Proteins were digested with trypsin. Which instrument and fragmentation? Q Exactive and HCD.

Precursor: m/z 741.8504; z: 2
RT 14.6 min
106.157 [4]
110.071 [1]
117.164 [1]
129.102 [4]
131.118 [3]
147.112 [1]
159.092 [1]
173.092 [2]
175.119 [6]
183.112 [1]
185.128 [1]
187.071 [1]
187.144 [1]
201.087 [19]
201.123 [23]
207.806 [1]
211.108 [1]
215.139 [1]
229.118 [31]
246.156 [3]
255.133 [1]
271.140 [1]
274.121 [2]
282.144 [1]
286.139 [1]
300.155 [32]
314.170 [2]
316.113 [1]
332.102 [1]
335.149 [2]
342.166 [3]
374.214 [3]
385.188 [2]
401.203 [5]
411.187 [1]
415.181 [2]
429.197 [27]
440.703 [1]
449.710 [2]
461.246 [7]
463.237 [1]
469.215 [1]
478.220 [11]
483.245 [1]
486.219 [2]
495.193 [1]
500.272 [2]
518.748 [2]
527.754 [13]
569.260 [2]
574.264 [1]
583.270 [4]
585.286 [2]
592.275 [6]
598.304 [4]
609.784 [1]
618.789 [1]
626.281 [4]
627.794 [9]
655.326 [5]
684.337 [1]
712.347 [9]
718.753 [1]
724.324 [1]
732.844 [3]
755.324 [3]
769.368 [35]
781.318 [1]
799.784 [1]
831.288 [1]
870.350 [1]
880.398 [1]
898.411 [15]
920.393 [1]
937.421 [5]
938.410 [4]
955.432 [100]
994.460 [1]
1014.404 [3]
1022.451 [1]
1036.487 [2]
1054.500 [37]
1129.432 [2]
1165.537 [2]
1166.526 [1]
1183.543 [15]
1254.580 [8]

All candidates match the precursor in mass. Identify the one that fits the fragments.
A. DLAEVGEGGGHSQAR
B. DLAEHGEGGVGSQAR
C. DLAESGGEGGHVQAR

Option A. Tally of matched b and y ions: 25 for A, 15 for B and 13 for C.

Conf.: 99%
Peaks accounted for:
110.071: imm H
173.092: int AE-CO
175.119: y1
185.128: int LA
187.071: int GE
201.087: int AE
201.123: a2
211.108: b2-H2O
229.118: b2
246.156: y2
282.144: b3-H2O
286.139: int EVG
300.155: b3
314.170: int LAE
374.214: y3
385.188: y8 2+
401.203: a4
411.187: b4-H2O
415.181: int EVGE
429.197: b4
440.703: y9-H2O 2+
449.710: y9 2+
461.246: y4
469.215: y10-H2O 2+
478.220: y10 2+
518.748: y11-H2O 2+
527.754: y11 2+
583.270: y12-H2O 2+
585.286: b6
592.275: y12 2+
598.304: y5
618.789: y13-H2O 2+
627.794: y13 2+
655.326: y6
684.337: y14 2+
712.347: y7
732.844: parent-H2O 2+
769.368: y8
880.398: y9-H2O
898.411: y9
937.421: y10-H2O
938.410: y10-NH3
955.432: y10
994.460: a11
1022.451: b11
1036.487: y11-H2O
1054.500: y11
1165.537: y12-H2O
1166.526: y12-NH3
1183.543: y12
1254.580: y13